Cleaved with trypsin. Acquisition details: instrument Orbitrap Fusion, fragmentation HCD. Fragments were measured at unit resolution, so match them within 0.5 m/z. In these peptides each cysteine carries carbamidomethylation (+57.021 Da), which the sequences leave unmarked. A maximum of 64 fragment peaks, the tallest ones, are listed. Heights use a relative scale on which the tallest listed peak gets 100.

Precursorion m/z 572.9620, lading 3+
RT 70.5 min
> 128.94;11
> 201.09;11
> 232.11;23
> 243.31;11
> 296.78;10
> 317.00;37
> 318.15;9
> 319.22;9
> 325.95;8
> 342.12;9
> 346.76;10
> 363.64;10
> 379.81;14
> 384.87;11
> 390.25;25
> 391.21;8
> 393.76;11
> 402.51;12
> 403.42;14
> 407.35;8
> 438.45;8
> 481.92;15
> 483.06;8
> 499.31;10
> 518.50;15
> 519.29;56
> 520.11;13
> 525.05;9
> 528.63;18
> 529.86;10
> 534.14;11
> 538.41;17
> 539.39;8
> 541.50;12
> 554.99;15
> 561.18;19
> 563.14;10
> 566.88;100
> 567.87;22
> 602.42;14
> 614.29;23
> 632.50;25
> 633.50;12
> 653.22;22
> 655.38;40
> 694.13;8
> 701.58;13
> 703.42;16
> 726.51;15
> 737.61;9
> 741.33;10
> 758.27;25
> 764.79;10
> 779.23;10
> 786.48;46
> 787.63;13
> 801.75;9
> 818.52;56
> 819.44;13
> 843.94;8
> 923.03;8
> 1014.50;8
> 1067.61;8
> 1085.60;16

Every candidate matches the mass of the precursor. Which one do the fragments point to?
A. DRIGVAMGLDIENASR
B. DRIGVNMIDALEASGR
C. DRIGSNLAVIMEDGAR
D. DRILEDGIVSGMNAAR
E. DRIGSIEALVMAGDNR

B

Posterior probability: 0.99
What each peak is:
- y2 +GR, 232.11
- y3 +S, 319.22
- y4 +A, 390.25
- y5 +E, 519.29
- y6 +L, 632.50
- y6++, 317.00
- y7 +A, 703.42
- y8 +D, 818.52
- y15++, 801.75
- b5, 541.50
- b6 +N, 655.38
- b7 +M, 786.48
- b7++, 393.76
- b9 +ID, 1014.50
- b10 +A, 1085.60
- b10-H2O, 1067.61
- precursor-H2O+++, 566.88
- y4 isotope, 391.21
- y5 isotope, 520.11
- y6 isotope, 633.50
- b7 isotope, 787.63
- y8 isotope, 819.44